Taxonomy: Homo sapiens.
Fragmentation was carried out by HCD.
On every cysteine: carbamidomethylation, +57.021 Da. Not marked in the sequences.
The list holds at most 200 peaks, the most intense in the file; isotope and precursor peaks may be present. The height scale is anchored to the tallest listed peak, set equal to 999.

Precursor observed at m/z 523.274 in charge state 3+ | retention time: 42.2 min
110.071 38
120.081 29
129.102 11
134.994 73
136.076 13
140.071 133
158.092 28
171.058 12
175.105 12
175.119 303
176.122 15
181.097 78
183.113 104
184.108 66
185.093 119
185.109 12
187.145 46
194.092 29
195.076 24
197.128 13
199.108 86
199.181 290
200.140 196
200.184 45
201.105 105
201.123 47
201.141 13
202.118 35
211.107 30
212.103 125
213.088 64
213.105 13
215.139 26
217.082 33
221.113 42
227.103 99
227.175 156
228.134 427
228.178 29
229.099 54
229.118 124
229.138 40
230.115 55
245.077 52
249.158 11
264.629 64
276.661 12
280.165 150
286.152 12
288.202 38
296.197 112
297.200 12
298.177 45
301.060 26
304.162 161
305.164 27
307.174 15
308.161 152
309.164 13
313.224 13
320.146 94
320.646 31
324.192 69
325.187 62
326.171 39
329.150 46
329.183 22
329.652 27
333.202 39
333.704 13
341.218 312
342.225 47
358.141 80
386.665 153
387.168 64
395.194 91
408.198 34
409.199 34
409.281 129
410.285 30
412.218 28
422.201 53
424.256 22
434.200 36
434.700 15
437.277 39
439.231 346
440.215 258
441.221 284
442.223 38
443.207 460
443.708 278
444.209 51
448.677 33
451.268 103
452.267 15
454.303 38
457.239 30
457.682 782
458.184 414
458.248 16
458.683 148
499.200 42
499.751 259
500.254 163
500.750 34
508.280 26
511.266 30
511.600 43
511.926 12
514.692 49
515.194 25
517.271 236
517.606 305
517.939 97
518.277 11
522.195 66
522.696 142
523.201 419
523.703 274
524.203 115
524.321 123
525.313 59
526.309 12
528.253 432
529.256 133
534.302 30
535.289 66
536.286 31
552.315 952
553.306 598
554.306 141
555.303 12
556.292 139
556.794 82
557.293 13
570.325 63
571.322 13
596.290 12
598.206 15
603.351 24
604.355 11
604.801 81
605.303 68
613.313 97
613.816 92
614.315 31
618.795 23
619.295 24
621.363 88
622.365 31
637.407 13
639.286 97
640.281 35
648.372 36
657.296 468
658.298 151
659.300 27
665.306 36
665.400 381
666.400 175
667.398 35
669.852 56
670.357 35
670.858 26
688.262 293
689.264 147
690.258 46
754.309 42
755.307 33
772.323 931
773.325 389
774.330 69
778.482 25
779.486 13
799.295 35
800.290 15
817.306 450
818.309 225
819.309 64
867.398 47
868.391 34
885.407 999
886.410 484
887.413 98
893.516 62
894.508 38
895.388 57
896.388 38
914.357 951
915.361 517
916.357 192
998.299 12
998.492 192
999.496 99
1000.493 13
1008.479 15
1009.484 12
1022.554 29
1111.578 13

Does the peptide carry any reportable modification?
No reportable modification.

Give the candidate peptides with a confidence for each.
QTINLILDESHER [high, 99%]

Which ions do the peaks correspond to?
110.07 -> imm H, 158.09 -> y1-NH3, 175.12 -> y1, 176.12 -> y1 M+1, 187.15 -> internal-TI-CO, 197.13 -> internal-TI-H2O, 199.18 -> internal-LI-CO, 200.14 -> internal-IN-CO, 200.18 -> internal-LI-CO M+1, 201.12 -> internal-LD-CO, 202.12 -> a2, 212.10 -> b2-H2O, 213.09 -> b2-NH3, 213.11 -> b2-H2O M+1, 215.14 -> internal-TI, 217.08 -> internal-ES, 221.11 -> y3++, 227.18 -> internal-LI, 228.13 -> internal-IN, 228.18 -> internal-LI M+1, 229.12 -> internal-LD, 230.12 -> b2, 245.08 -> internal-DE, 264.63 -> y4++, 286.15 -> y2-H2O, 304.16 -> y2, 305.16 -> y2 M+1, 320.15 -> y5-H2O++, 320.65 -> y5-H2O++ M+1, 325.19 -> b3-H2O, 326.17 -> b3-NH3, 329.15 -> y5++, 329.18 -> internal-TIN, 329.65 -> y5++ M+1, 341.22 -> internal-INL, 342.23 -> internal-INL M+1, 386.67 -> y6++, 387.17 -> y6++ M+1, 434.20 -> y7-H2O++, 434.70 -> y7-H2O++ M+1, 439.23 -> b4-H2O, 440.22 -> b4-NH3, 441.22 -> y3, 442.22 -> y3 M+1, 443.21 -> y7++, 443.71 -> y7++ M+1, 444.21 -> y7++ M+2, 454.30 -> internal-INLI, 457.24 -> b4, 499.75 -> y8++, 500.25 -> y8++ M+1, 517.27 -> prec-H2O+++, 517.61 -> prec-H2O+++ M+1, 517.94 -> prec-H2O+++ M+2, 518.28 -> prec-H2O+++ M+3, 528.25 -> y4, 529.26 -> y4 M+1, 552.32 -> b5-H2O, 556.29 -> y9++, 556.79 -> y9++ M+1, 557.29 -> y9++ M+2, 570.33 -> b5, 604.80 -> y10-NH3++, 605.30 -> y10-NH3++ M+1, 613.31 -> y10++, 613.82 -> y10++ M+1, 614.32 -> y10++ M+2, 639.29 -> y5-H2O, 657.30 -> y5, 658.30 -> y5 M+1, 659.30 -> y5 M+2, 665.40 -> b6-H2O, 666.40 -> b6-H2O M+1, 667.40 -> b6-H2O M+2, 669.85 -> y11++, 670.36 -> y11++ M+1, 670.86 -> y11++ M+2, 754.31 -> y6-H2O, 755.31 -> y6-H2O M+1, 772.32 -> y6, 773.33 -> y6 M+1, 774.33 -> y6 M+2, 778.48 -> b7-H2O, 779.49 -> b7-H2O M+1, 867.40 -> y7-H2O, 885.41 -> y7, 886.41 -> y7 M+1, 887.41 -> y7 M+2, 893.52 -> b8-H2O, 998.49 -> y8, 999.50 -> y8 M+1, 1000.49 -> y8 M+2, 1022.55 -> b9-H2O, 1111.58 -> y9

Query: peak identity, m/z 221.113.
m/z 221.113 is labelled y3++, which refers to the last 3 residues (HER), charge 2+.

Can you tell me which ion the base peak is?
The signal at m/z 885.407 is annotated y7: the last 7 residues (LDESHER), charge 1+.